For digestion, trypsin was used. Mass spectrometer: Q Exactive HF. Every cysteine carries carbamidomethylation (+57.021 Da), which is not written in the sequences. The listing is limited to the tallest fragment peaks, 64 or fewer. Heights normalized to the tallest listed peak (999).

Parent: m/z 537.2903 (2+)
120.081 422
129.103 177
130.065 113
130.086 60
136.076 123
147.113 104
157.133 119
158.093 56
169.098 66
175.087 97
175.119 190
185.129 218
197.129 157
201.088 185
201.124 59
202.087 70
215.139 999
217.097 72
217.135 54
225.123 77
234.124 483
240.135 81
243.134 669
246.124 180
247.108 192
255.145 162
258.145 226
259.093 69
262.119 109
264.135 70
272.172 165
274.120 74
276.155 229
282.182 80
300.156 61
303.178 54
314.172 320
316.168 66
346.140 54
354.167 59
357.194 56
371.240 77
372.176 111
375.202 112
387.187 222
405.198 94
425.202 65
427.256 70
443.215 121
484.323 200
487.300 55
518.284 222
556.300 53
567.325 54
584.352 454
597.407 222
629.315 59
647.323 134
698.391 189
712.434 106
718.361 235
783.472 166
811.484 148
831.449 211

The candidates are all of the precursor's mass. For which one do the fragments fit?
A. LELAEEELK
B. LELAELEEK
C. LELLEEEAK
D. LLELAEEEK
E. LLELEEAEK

LELAELEEK, candidate B. For the b and y ions, the match counts are 8 for A, 10 for B, 4 for C, 4 for D and 3 for E.

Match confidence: 99%
Ions assigned:
y1: 147.113
y2: 276.155
y3: 405.198
y4: 518.284
y5: 647.323
y6: 718.361
y7: 831.449
b2: 243.134
b4: 427.256
b5: 556.300
y1-H2O: 129.103
y1-NH3: 130.086
y2-H2O: 258.145
y3-H2O: 387.187
y5-H2O: 629.315
b2-H2O: 225.123
a2: 215.139
internal ELA: 314.172
internal ELE-H2O: 354.167
internal ELE: 372.176
internal ELAE: 443.215